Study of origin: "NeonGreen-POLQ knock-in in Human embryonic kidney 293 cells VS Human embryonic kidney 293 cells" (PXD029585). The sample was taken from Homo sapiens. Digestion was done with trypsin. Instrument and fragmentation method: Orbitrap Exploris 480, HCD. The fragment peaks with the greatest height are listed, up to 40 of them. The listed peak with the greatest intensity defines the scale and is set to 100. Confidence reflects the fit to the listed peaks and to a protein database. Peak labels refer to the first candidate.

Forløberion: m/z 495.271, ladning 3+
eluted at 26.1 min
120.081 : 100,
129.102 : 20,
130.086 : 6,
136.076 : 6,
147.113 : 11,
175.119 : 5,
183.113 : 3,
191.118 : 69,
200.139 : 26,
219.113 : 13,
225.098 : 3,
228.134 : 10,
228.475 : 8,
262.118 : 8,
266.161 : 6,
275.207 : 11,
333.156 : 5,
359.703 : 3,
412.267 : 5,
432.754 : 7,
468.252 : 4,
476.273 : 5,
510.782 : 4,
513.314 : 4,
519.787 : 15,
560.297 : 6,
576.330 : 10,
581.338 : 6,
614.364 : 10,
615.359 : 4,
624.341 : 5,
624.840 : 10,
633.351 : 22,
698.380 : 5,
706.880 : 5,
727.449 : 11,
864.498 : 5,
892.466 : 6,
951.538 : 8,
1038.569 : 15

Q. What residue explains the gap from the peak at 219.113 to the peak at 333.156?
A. A difference of 114.043 is observed; it matches asparagine (N), residue mass 114.043.

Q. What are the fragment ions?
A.
147.113 → y(1) +K
275.207 → y(2) +K
412.267 → y(3) +H
513.314 → y(4) +T
614.364 → y(5) +T
727.449 → y(6) +L
864.498 → y(7) +H
432.754 → y(7)++
951.538 → y(8) +S
476.273 → y(8)++
1038.569 → y(9) +S
519.787 → y(9)++
576.330 → y(10)++ +L
633.351 → y(11)++ +N
706.880 → y(12)++ +F
219.113 → b(2) +AF
333.156 → b(3) +N
129.102 → y(1)-H2O
130.086 → y(1)-NH3
510.782 → y(9)-H2O++
624.341 → y(11)-H2O++
624.840 → y(11)-NH3++
191.118 → a(2)
200.139 → int NL-CO
225.098 → int SH
228.134 → int NL
262.118 → int FN
266.161 → int HK
120.081 → Imm-F

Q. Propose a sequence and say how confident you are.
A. AFNLSSHLTTHKK, 99%

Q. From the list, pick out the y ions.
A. y1, y2, y3, y4, y5, y6, y7, y8, y9, y10, y11 and y12.